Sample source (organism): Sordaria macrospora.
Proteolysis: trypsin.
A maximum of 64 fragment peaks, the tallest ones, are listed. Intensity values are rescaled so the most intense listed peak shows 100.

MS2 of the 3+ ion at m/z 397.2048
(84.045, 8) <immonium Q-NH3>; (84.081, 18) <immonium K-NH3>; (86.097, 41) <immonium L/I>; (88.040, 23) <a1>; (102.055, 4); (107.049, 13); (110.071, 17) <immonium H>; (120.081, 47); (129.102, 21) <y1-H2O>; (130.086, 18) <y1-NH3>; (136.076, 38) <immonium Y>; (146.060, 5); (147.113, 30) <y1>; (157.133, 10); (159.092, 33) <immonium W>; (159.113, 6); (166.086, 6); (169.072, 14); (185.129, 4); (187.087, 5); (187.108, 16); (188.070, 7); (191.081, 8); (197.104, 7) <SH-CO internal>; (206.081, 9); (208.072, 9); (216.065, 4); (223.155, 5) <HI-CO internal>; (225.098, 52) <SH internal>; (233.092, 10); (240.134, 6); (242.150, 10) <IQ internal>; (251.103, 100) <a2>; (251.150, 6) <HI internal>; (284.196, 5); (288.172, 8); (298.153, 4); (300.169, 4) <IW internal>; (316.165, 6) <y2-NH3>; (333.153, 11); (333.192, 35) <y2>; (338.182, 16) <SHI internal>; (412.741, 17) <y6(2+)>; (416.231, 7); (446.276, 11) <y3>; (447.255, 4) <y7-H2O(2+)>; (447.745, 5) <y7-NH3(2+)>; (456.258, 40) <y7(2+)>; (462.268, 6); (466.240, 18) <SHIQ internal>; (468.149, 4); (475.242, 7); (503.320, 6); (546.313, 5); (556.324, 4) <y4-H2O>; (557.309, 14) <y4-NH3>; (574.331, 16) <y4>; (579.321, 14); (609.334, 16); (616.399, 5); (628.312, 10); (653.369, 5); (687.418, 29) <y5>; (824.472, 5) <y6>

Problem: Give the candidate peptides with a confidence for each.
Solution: DYSHIQIWK
P(correct): 0.99
Other candidates: none

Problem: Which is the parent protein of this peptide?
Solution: NADP-dependent oxidoreductase domain-containing protein (SMACR_06811, A0A8S8ZJY3), residues 137 to 145.

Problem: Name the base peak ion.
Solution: The signal at m/z 251.103 corresponds to a2, namely the first 2 residues (DY), charge 1+, minus CO.

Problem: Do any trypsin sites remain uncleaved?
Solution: The peptide contains none.

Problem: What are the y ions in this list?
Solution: y1, y2, y3, y4, y5, y6 and y7.